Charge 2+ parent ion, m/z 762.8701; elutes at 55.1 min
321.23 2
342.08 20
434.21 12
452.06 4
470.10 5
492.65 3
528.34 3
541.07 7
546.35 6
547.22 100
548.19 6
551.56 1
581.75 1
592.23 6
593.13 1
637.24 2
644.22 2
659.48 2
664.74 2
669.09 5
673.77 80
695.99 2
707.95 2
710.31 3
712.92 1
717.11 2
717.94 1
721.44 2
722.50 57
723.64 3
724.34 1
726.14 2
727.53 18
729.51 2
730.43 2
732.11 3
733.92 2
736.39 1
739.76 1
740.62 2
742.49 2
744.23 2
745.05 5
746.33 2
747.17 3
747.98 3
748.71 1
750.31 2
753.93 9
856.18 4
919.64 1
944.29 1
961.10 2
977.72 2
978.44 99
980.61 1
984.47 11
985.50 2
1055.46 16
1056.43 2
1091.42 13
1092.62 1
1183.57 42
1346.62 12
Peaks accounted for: y(2) 342.08 | y(3) 470.10 | y(4) 541.07 | y(5) 669.09 | y(8) 978.44 | y(9) 1091.42 | b(1) 434.21 | b(2) 547.22 | b(3) 644.22 | b(6) 984.47 | b(7) 1055.46 | b(8) 1183.57 | b(9) 1346.62 | y(3)-H2O 452.06 | parent-H2O 2+ 753.93 | b(2) isotope 548.19 | b(6) isotope 985.50 | b(7) isotope 1056.43
Peptide matches:
1. [TMTpro]-ELPPDQAQYC[Carbamidomethyl] (99%)
Mods: a TMTpro tag on the N-terminus and carbamidomethylation on C10
Monoisotopic mass: 1523.7251 Da
Error: +0.4 ppm
Bonds covered: 8 of 9
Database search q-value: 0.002
Taxon: Homo sapiens
Cleavage: one end was not made by the enzyme

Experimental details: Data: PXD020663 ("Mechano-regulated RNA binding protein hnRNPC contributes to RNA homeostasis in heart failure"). The sample analysed here came from Homo sapiens. The digestion used trypsin. Tandem mass spectra were obtained on Orbitrap Fusion Lumos by means of CID fragmentation. Fragment tolerance: 0.5 m/z.